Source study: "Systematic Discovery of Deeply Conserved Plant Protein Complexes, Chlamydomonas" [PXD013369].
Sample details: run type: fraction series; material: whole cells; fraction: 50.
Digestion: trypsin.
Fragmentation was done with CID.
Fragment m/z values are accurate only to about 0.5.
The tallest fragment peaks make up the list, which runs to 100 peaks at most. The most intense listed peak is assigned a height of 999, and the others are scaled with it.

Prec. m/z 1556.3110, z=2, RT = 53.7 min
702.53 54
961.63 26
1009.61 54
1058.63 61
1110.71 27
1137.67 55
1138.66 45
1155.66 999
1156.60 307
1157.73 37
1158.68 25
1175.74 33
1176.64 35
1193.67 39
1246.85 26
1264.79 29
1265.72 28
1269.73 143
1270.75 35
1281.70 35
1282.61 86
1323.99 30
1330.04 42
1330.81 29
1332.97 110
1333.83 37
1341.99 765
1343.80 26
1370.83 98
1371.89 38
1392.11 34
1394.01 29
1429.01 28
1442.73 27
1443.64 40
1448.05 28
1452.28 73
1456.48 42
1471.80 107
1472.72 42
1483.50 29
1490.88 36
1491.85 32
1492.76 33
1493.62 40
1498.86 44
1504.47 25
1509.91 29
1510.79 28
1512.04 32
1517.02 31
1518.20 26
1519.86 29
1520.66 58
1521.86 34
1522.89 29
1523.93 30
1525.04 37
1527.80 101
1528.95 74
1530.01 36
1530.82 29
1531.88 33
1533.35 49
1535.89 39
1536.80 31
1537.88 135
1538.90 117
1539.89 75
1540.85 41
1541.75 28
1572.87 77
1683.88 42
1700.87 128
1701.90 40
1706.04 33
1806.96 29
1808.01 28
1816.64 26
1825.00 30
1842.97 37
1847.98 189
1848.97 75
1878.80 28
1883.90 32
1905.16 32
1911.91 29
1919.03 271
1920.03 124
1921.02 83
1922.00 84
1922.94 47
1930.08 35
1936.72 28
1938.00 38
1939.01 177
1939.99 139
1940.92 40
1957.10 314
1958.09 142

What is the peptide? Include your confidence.
LNTTPPVNAATLAFQTTTNPPC[Carbamidomethyl]VGIASNIK (confident)

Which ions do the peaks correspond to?
y7 = 702.53, y10 = 1058.63, y11-H2O = 1137.67, y11 = 1155.66, y11 13C = 1156.60, b12-H2O = 1175.74, b12-NH3 = 1176.64, b12 = 1193.67, b13 = 1264.79, b13 13C = 1265.72, y12 = 1269.73, y12 13C = 1270.75, y26-H2O 2+ = 1332.97, y26 2+ = 1341.99, y13 = 1370.83, y13 13C = 1371.89, y14 = 1471.80, y14 13C = 1472.72, b15 = 1539.89, b15 13C = 1540.85, y15 = 1572.87, y16-NH3 = 1683.88, y16 = 1700.87, y16 13C = 1701.90, b18-H2O = 1825.00, b18 = 1842.97, y17 = 1847.98, y17 13C = 1848.97, y18 = 1919.03, y18 13C = 1920.03, b19-H2O = 1939.01, b19 = 1957.10, b19 13C = 1958.09

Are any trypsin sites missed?
No.

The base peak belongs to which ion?
What appears at m/z 1155.66 is y11, namely the last 11 residues (PPCVGIASNIK), charge 1+.

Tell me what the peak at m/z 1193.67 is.
That's b12 at m/z 1193.67, in other words the first 12 residues (LNTTPPVNAATL), charge 1+.